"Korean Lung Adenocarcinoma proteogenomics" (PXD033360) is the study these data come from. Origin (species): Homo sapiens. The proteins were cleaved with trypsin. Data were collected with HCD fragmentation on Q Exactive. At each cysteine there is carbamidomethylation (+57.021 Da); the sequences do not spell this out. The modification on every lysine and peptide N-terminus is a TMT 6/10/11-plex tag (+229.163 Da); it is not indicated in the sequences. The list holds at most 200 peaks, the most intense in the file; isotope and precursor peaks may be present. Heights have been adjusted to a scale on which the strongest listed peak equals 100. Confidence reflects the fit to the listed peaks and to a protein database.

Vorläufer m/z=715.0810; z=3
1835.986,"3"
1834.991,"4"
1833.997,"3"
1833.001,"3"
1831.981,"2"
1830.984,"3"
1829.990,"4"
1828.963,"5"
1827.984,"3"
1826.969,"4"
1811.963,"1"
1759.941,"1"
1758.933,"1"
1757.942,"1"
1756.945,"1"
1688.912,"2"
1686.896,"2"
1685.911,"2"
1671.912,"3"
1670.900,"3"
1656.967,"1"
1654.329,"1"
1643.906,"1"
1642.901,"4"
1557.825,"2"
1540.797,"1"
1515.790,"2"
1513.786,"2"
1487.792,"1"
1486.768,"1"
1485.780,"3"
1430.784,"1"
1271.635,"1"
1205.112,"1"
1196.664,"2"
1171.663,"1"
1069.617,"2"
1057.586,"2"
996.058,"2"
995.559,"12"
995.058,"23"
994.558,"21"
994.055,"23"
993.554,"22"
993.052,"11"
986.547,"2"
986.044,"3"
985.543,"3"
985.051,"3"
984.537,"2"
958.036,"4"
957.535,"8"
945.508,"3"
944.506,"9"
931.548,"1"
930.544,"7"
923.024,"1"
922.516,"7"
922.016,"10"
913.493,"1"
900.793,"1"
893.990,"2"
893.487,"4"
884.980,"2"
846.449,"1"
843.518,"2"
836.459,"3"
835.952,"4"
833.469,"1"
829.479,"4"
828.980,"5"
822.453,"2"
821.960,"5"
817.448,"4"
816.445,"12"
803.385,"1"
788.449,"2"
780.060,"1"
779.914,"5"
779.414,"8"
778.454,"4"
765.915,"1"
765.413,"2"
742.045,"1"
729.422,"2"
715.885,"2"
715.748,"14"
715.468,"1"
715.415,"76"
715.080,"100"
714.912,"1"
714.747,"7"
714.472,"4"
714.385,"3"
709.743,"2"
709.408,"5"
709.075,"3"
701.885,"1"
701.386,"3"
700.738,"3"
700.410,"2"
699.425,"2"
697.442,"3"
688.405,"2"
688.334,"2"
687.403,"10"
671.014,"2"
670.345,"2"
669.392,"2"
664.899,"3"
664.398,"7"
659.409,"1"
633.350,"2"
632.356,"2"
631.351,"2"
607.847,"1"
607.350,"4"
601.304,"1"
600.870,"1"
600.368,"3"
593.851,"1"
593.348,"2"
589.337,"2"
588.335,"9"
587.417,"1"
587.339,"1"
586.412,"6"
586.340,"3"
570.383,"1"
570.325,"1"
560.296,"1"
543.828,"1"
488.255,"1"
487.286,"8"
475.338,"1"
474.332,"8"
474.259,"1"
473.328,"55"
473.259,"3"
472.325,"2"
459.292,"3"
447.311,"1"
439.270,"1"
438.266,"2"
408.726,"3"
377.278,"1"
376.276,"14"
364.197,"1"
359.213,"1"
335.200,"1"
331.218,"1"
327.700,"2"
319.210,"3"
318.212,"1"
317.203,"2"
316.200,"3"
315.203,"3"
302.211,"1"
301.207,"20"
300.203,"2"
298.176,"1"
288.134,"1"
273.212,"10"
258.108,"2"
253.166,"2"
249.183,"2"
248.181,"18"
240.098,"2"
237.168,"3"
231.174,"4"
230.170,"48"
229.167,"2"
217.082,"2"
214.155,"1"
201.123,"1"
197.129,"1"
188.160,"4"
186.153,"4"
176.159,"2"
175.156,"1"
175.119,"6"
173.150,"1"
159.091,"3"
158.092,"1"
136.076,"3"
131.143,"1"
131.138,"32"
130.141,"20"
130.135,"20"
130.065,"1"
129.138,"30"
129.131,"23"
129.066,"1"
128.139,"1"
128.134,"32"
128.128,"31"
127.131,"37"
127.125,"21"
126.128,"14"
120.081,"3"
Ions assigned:
y1: 376.276
y2: 473.328
y2^2+: 237.168
y3: 586.412
y5: 843.518
y6: 930.544
y7^2+: 543.828
y8^2+: 600.368
y9^2+: 664.398
y11^2+: 778.454
y12^2+: 828.980
y13^2+: 922.016
b1: 301.207
b2: 487.286
b3: 588.335
b4: 687.403
b5: 816.445
b6: 944.506
b7: 1057.586
b8^2+: 607.350
b11: 1557.825
b11^2+: 779.414
b12: 1670.900
b12^2+: 835.952
y4-17: 697.442
y7-17: 1069.617
b3-18: 570.325
b4-18: 669.392
b8-17: 1196.664
b11-17: 1540.797
a1: 273.212
a2: 459.292
a4: 659.409
a5: 788.449
a12: 1642.901
parent-18^3+: 709.075
parent-17^3+: 709.408
parent^3+: 715.080
internal-TV: 201.123
internal-SE: 217.082
internal-EQ-18: 240.098
internal-EQ: 258.108
internal-WT: 288.134
Imm-W: 159.091
cleaved tag: 230.170
tag reporter: 126.128
tag reporter: 127.125
tag reporter: 127.131
tag reporter: 128.128
tag reporter: 128.134
tag reporter: 128.139
tag reporter: 129.131
tag reporter: 129.138
tag reporter: 130.135
tag reporter: 130.141
tag reporter: 131.138
tag reporter: 131.143
cleaved tag M+1: 231.174
b1 M+1: 302.211
y1 M+1: 377.278
y2 M+1: 474.332
y2 M+2: 475.338
y3 M+1: 587.417
b3 M+1: 589.337
y8^2+ M+1: 600.870
b8^2+ M+1: 607.847
y9^2+ M+1: 664.899
b4 M+1: 688.405
parent-17^3+ M+1: 709.743
parent^3+ M+1: 715.415
parent^3+ M+2: 715.748
b11^2+ M+1: 779.914
b5 M+1: 817.448
y12^2+ M+1: 829.479
b12^2+ M+1: 836.459
y13^2+ M+1: 922.516
y13^2+ M+2: 923.024
y6 M+1: 931.548
b6 M+1: 945.508
a12 M+1: 1643.906
b12 M+1: 1671.912
Interpretation: AWTVEQLRSEQLPK
Posterior probability: 99%
Mods: only the fixed ones
Molecular formula: C91[13C]8H161N23[15N]2O27
Monoisotopic mass: 2142.2203 Da
Precursor mass error: +0.4 ppm
Organism: Homo sapiens
Precursor neutral mass: 2142.221 Da
Order not fixed by the main ion series: E10-Q11